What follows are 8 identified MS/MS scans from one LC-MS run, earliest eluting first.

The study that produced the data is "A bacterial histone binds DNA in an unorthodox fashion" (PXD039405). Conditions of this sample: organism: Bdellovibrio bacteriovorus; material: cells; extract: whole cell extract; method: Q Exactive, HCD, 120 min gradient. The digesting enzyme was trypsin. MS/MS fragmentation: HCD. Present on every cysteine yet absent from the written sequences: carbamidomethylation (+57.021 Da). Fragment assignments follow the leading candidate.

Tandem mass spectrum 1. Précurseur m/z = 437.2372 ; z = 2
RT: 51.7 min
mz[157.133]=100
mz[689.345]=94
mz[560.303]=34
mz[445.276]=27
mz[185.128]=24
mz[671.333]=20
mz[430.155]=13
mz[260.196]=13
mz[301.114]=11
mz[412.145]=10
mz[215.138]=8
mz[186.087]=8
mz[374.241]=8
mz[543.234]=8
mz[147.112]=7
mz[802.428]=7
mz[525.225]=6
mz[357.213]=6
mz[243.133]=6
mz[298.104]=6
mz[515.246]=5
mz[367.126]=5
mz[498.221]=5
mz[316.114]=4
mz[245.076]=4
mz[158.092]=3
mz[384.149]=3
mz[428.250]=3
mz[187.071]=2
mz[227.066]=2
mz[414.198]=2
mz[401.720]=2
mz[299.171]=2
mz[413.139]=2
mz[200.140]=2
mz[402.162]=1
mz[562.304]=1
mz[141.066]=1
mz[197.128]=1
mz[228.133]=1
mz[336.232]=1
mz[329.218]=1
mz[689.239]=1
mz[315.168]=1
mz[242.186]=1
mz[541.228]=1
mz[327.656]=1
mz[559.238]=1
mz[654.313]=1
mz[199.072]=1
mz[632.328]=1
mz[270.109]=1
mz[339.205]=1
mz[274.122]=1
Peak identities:
- 147.112: y1 +K
- 260.196: y2 +L
- 374.241: y3 +N
- 445.276: y4 +A
- 560.303: y5 +D
- 689.345: y6 +E
- 802.428: y7 +L
- 401.720: y7²⁺
- 185.128: b2 +AL
- 242.186: y2-H2O
- 357.213: y3-NH3
- 428.250: y4-NH3
- 671.333: y6-H2O
- 157.133: a2
- 158.092: internal AN-CO
- 186.087: internal AN
- 187.071: internal DA
- 200.140: internal NL-CO
- 215.138: internal LE-CO
- 227.066: internal ED-H2O
- 228.133: internal NL
- 243.133: internal LE
- 245.076: internal ED
- 298.104: internal EDA-H2O
- 299.171: internal ANL
- 301.114: internal DAN
- 316.114: internal EDA
- 414.198: internal DANL
- 430.155: internal EDAN
Proposed peptides:
1. ALEDANLK (0.99)
Mods: none
Theoretical neutral mass: 872.4603 Da
Observed mass: 872.460 Da
Residues the ladder does not order: none

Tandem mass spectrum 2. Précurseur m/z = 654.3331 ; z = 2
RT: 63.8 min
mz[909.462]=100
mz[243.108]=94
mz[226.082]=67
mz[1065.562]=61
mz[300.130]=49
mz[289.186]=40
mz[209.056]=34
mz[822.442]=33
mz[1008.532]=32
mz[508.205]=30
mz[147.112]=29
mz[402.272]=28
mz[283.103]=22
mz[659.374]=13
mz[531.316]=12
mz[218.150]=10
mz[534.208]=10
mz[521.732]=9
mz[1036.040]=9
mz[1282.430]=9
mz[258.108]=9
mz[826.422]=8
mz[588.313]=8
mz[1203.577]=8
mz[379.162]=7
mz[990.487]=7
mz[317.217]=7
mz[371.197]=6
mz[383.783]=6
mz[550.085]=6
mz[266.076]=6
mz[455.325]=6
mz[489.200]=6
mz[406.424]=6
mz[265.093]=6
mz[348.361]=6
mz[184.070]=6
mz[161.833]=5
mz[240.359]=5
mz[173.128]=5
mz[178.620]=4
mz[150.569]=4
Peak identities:
- 147.112: y1 +K
- 218.150: y2 +A
- 289.186: y3 +A
- 402.272: y4 +I
- 531.316: y5 +E
- 659.374: y6 +Q
- 822.442: y7 +Y
- 909.462: y8 +S
- 1008.532: y9 +V
- 1065.562: y10 +G
- 243.108: b2 +NQ
- 300.130: b3 +G
- 588.313: y11-H2O²⁺
- 226.082: b2-NH3
- 283.103: b3-NH3
- 258.108: internal QE
- 379.162: internal SYQ
- 508.205: internal SYQE
Proposed peptides:
1. NQGVSYQEIAAK (0.99)
Mods: none
Theoretical neutral mass: 1306.6517 Da
Observed mass: 1306.652 Da
Residues the ladder does not order: N1-Q2

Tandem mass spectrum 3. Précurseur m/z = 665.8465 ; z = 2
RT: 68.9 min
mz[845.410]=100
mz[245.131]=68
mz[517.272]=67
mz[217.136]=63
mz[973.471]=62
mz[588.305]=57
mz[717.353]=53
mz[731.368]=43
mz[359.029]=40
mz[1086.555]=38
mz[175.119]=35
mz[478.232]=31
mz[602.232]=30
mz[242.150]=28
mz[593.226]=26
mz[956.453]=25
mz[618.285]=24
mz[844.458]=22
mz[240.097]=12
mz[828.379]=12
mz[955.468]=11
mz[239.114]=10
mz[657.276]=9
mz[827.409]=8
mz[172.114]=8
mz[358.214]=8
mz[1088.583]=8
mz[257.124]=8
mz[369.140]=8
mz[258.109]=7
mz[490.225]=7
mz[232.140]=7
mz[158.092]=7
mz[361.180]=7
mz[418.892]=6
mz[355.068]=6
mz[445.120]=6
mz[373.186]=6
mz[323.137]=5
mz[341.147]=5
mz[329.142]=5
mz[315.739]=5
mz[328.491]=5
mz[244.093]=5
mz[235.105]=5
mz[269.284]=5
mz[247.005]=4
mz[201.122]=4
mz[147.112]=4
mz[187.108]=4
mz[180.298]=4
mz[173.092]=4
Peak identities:
- 175.119: y1 +R
- 232.140: y2 +G
- 517.272: y5 +PTS
- 588.305: y6 +A
- 717.353: y7 +E
- 845.410: y8 +Q
- 973.471: y9 +Q
- 1086.555: y10 +L
- 245.131: b2 +ML
- 358.214: b3 +L
- 158.092: y1-NH3
- 827.409: y8-H2O
- 828.379: y8-NH3
- 955.468: y9-H2O
- 956.453: y9-NH3
- 478.232: y9-H2O²⁺
- 217.136: a2
- 240.097: internal QE-H2O
- 242.150: internal LQ
- 257.124: internal QQ
- 258.109: internal QE
- 329.142: internal QEA
Proposed peptides:
1. MLLQQEAPTSGR (0.90)
Mods: none
Theoretical neutral mass: 1329.6711 Da
Observed mass: 1329.678 Da
Residues the ladder does not order: M1-L2, P8-S10

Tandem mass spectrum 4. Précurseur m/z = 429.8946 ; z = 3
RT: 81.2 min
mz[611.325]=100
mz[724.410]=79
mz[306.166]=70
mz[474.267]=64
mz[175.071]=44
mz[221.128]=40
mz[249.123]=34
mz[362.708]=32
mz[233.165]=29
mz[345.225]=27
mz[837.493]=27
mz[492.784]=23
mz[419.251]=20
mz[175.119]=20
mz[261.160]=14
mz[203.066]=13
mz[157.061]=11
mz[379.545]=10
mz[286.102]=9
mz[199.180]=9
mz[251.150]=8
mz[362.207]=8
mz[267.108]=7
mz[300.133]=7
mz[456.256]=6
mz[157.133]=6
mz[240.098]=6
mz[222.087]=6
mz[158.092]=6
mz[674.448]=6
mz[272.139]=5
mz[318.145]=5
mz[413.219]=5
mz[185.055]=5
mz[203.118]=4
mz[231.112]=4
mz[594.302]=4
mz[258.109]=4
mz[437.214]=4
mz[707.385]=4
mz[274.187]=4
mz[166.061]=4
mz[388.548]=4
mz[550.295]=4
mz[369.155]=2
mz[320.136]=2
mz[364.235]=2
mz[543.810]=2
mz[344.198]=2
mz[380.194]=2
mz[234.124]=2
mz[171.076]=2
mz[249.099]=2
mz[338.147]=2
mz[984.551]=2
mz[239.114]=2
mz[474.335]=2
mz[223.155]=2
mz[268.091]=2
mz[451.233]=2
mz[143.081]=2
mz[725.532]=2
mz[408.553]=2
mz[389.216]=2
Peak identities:
- 175.119: y1 +R
- 274.187: y2 +V
- 345.225: y3 +A
- 474.267: y4 +E
- 611.325: y5 +H
- 306.166: y5²⁺
- 724.410: y6 +I
- 362.708: y6²⁺
- 837.493: y7 +I
- 419.251: y7²⁺
- 492.784: y8²⁺ +F
- 203.066: b2 +DS
- 158.092: y1-NH3
- 456.256: y4-H2O
- 594.302: y5-NH3
- 707.385: y6-NH3
- 185.055: b2-H2O
- 286.102: b3-H2O
- 175.071: a2
- 221.128: internal TF-CO
- 223.155: internal IH-CO
- 231.112: internal TF-H2O
- 233.165: internal FI-CO
- 239.114: internal HE-CO
- 249.099: internal HE-H2O
- 249.123: internal TF
- 251.150: internal IH
- 261.160: internal FI
- 267.108: internal HE
- 320.136: internal HEA-H2O
- 338.147: internal HEA
- 344.198: internal TFI-H2O
- 362.207: internal TFI
- 364.235: internal IIH
- 380.194: internal IHE
- 437.214: internal HEAV
- 451.233: internal IHEA
Proposed peptides:
1. DSTFIIHEAVR (0.99)
Mods: none
Theoretical neutral mass: 1286.6619 Da
Observed mass: 1286.662 Da
Residues the ladder does not order: D1-S2

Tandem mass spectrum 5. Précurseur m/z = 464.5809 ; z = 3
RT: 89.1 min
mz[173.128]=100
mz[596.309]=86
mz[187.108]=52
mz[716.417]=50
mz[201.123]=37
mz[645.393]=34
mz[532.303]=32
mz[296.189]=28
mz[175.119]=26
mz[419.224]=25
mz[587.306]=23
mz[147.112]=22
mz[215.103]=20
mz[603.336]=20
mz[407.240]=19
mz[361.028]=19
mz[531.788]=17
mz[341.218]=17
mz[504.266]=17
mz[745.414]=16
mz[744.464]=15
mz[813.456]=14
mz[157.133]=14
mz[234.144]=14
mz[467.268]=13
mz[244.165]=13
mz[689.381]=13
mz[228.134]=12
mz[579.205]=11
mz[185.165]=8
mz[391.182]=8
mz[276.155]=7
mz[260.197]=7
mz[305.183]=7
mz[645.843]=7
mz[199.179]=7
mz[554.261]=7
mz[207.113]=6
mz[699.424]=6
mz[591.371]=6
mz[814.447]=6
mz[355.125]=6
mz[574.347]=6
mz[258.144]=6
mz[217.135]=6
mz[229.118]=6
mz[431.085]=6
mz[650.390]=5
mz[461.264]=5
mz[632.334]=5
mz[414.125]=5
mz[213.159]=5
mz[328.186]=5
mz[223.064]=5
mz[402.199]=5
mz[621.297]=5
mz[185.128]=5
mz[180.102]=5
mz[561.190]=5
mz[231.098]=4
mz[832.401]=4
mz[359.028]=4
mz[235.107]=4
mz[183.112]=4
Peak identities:
- 175.119: y1 +R
- 591.371: y4 +LFR
- 296.189: y4²⁺
- 467.268: y7²⁺ +NLD
- 531.788: y8²⁺ +E
- 596.309: y9²⁺ +E
- 645.843: y10²⁺ +V
- 201.123: b2 +TV
- 461.264: y3-NH3
- 574.347: y4-NH3
- 587.306: y9-H2O²⁺
- 183.112: b2-H2O
- 173.128: a2
Proposed peptides:
1. TVEENLDLFRR (0.99)
Mods: none
Theoretical neutral mass: 1390.7205 Da
Observed mass: 1390.721 Da
Residues the ladder does not order: N5-D7, L8-R10

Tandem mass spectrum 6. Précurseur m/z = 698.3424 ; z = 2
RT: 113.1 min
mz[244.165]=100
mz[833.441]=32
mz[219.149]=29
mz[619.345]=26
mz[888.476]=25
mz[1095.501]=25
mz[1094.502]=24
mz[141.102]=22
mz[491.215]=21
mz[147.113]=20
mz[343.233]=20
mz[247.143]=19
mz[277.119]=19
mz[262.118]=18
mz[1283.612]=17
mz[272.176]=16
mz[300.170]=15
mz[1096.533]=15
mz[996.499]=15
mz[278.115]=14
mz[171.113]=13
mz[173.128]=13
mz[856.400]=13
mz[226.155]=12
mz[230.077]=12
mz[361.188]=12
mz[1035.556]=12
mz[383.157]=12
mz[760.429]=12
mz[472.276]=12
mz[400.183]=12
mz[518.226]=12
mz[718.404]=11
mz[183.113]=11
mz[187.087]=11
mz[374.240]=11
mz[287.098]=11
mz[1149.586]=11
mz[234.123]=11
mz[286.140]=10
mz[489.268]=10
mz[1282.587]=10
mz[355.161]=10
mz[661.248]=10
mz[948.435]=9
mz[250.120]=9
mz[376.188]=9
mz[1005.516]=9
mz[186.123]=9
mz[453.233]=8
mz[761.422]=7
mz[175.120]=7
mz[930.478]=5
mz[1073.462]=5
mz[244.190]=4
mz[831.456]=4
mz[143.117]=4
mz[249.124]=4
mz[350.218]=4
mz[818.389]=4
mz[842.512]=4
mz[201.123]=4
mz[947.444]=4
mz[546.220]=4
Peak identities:
- 147.113: y1 +K
- 244.165: y2 +P
- 343.233: y3 +V
- 472.276: y4 +E
- 619.345: y5 +F
- 833.441: y7 +DV
- 996.499: y8 +Y
- 1282.587: y11 +GDN
- 171.113: b2 +LG
- 286.140: b3 +D
- 400.183: b4 +N
- 226.155: y2-H2O
- 383.157: b4-NH3
- 546.220: b5-NH3
- 661.248: b6-NH3
- 143.117: a2
- 287.098: internal GDN
- 376.188: internal VFE
- 491.215: internal DVFE
Proposed peptides:
1. LGDNYDVFEVPK (0.99)
Mods: none
Theoretical neutral mass: 1394.6718 Da
Observed mass: 1394.670 Da
Residues the ladder does not order: D6-V7
Further peaks fit a co-eluting peptide: VFNFGATGIDNIK/2 at m/z 698.37, with b2 247.143, b3 361.188, y3 374.240, y4 489.268, y8 831.456, y9 888.476, y11 1149.586

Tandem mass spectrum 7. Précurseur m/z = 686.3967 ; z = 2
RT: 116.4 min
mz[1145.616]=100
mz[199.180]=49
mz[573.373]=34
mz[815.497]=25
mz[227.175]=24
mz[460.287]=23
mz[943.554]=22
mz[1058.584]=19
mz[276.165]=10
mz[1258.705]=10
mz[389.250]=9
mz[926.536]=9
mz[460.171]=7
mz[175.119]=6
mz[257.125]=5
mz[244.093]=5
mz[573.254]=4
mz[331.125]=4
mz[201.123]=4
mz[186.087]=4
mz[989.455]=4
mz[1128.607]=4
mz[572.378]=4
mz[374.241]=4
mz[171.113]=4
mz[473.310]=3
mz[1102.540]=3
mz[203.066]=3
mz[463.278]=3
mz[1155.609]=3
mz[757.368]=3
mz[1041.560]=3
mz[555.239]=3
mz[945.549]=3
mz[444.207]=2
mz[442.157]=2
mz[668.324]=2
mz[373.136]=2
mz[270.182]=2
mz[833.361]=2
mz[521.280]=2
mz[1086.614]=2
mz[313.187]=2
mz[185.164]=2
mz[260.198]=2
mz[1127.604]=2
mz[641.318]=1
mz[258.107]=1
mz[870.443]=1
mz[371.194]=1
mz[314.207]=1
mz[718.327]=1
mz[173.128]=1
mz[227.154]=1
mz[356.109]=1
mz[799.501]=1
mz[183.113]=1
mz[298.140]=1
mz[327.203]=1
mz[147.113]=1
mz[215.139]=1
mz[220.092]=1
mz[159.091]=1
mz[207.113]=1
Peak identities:
- 175.119: y1 +R
- 276.165: y2 +T
- 389.250: y3 +I
- 460.287: y4 +A
- 573.373: y5 +L
- 815.497: y7 +EI
- 943.554: y8 +Q
- 1058.584: y9 +D
- 1145.616: y10 +S
- 1258.705: y11 +L
- 227.175: b2 +IL
- 314.207: b3 +S
- 926.536: y8-NH3
- 463.278: y8-H2O²⁺
- 1041.560: y9-NH3
- 521.280: y9-NH3²⁺
- 1127.604: y10-H2O
- 668.324: b6-H2O
- 199.180: a2
- 173.128: internal LS-CO
- 183.113: internal LS-H2O
- 201.123: internal LS
- 203.066: internal SD
- 215.139: internal IT
- 244.093: internal DQ
- 258.107: internal QE
- 331.125: internal SDQ
- 371.194: internal QEI
- 373.136: internal DQE
- 444.207: internal LSDQ
Proposed peptides:
1. ILSDQEILAITR (0.99)
Mods: none
Theoretical neutral mass: 1370.7769 Da
Observed mass: 1370.779 Da
Residues the ladder does not order: E6-I7
Further peaks fit a co-eluting peptide: GQAVVNGDEVSAENIVVNLK/3 at m/z 685.70, with y1 147.113, b2 186.087, b3 257.125, y2 260.198, y3 374.241, y4 473.310, y5 572.378, y7 799.501, y10 1086.614

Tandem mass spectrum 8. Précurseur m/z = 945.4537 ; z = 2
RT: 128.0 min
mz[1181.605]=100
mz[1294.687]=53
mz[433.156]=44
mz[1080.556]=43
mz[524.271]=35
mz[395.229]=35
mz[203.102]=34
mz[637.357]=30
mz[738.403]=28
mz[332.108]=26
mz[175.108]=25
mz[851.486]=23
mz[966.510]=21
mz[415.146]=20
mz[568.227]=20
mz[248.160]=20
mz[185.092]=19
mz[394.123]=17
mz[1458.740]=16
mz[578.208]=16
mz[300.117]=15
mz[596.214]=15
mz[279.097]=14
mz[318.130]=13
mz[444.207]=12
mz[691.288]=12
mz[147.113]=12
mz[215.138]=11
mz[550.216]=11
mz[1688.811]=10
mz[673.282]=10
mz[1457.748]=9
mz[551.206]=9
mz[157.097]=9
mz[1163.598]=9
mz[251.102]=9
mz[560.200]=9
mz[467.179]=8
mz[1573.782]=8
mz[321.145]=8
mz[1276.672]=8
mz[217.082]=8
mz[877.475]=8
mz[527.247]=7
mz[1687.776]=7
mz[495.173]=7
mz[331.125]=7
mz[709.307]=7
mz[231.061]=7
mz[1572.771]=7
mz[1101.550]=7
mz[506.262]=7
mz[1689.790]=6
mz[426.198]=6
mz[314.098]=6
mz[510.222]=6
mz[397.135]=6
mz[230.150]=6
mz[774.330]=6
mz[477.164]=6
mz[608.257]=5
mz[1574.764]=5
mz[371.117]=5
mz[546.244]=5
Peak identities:
- 147.113: y1 +K
- 248.160: y2 +T
- 395.229: y3 +F
- 524.271: y4 +E
- 637.357: y5 +L
- 738.403: y6 +T
- 851.486: y7 +L
- 966.510: y8 +D
- 1080.556: y9 +N
- 1181.605: y10 +T
- 1294.687: y11 +L
- 1457.748: y12 +Y
- 1572.771: y13 +D
- 203.102: b2 +TT
- 318.130: b3 +D
- 433.156: b4 +D
- 596.214: b5 +Y
- 709.307: b6 +L
- 230.150: y2-H2O
- 506.262: y4-H2O
- 1163.598: y10-H2O
- 1276.672: y11-H2O
- 185.092: b2-H2O
- 300.117: b3-H2O
- 415.146: b4-H2O
- 578.208: b5-H2O
- 691.288: b6-H2O
- 175.108: a2
- 568.227: a5
- 215.138: internal LT
- 217.082: internal TD
- 231.061: internal DD
- 251.102: internal DY-CO
- 279.097: internal DY
- 314.098: internal TDD-H2O
- 331.125: internal TND
- 332.108: internal TDD
- 394.123: internal DDY
- 444.207: internal LTND
- 495.173: internal TDDY
- 1458.740: y12 iso1
- 1573.782: y13 iso1
Proposed peptides:
1. TTDDYLTNDLTLEFTK (0.99)
Mods: none
Theoretical neutral mass: 1888.8942 Da
Observed mass: 1888.893 Da
Residues the ladder does not order: none